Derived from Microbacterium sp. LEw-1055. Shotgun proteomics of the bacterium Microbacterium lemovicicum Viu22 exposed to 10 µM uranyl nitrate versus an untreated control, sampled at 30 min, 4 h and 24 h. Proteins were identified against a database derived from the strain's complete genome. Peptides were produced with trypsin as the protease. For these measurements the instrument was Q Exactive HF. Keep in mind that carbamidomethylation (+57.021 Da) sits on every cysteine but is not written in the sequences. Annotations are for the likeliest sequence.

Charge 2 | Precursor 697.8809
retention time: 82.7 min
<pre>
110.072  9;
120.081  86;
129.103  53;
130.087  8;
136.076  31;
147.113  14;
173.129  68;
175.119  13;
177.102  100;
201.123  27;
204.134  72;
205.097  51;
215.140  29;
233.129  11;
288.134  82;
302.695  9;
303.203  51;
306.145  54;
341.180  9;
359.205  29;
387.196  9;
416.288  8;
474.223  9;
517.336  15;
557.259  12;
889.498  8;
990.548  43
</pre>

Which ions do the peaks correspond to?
{"120.08": "imm. F", "129.10": "y1-H2O", "130.09": "y1-NH3", "147.11": "y1", "173.13": "internal TV-CO", "177.10": "a2", "201.12": "internal TV", "204.13": "y2", "205.10": "b2", "215.14": "internal IT", "288.13": "b3-H2O", "303.20": "y3", "306.15": "b3", "416.29": "y4", "517.34": "y5", "889.50": "y9", "990.55": "y10"}

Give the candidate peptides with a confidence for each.
#1 GFTVTDSGITIVGK (99%)

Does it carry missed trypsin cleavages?
None were missed.

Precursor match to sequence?
Calc. m/z 697.8799, error +1.4 ppm.